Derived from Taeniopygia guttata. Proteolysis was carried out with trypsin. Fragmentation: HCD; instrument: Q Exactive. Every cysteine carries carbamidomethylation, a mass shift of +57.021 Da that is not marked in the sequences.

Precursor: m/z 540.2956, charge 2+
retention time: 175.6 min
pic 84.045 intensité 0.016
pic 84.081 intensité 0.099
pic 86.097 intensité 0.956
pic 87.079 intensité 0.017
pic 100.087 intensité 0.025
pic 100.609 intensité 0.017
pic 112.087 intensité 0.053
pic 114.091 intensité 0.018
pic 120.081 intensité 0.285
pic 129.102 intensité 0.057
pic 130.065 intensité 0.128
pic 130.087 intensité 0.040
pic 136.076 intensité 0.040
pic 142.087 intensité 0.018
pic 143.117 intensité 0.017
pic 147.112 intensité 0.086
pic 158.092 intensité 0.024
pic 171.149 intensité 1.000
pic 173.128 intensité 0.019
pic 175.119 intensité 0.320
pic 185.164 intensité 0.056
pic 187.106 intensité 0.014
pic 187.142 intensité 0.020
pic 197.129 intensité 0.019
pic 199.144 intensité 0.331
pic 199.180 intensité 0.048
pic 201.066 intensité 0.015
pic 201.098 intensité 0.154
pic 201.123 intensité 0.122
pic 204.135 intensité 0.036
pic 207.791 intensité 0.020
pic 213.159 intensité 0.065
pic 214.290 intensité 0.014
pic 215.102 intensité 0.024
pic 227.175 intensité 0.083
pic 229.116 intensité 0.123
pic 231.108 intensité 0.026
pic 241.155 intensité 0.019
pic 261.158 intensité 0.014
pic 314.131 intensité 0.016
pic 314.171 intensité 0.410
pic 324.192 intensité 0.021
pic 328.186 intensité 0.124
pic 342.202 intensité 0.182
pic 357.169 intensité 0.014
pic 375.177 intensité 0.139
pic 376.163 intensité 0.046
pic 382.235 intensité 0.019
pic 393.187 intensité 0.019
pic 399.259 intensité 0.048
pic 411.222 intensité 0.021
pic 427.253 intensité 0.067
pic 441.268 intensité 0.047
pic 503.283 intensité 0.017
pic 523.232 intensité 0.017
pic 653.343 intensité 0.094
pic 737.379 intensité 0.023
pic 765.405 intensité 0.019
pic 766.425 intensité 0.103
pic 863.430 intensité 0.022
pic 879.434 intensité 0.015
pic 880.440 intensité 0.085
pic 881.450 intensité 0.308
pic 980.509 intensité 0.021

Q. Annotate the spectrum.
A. y(1) = 175.119, y(2) = 393.187, y(4) = 653.343, y(5) = 766.425, y(6) = 881.450, b(2) = 199.144, b(3) = 314.171, b(4) = 427.253, y(1)-NH3 = 158.092, y(2)-H2O = 375.177, y(2)-NH3 = 376.163, y(3)-NH3 = 523.232, a(2) = 171.149, a(4) = 399.259, internal VD-CO = 187.106, internal LL-CO = 199.180, internal VD = 215.102, internal LL = 227.175, internal LF = 261.158, internal VDL = 328.186, internal DLL = 342.202, internal VDLL = 441.268, immonium L/I = 86.097, immonium R-NH3 = 112.087, immonium F = 120.081

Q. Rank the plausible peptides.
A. VVDLLFW(diox)R
ID confidence: high
Other candidates: n/a

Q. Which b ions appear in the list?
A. b2, b3 and b4.